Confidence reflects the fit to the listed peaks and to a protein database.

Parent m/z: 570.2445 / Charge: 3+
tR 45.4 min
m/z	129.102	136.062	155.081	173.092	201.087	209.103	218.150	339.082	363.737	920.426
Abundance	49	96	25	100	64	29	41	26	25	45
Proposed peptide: AEEGGESEGDASEKDAK
Reliability: about even
Neutral mass: 1707.712 Da
Interpreted peaks:
218.150	y2 +AK
920.426	y9
201.087	b2 +AE
129.102	y1-H2O
173.092	a2

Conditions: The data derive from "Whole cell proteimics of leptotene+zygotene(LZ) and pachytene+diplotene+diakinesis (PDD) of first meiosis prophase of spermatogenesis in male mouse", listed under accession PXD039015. The analysed material came from Mus musculus. Protease used: trypsin. Mass spectrometer Q Exactive Plus, fragmentation HCD.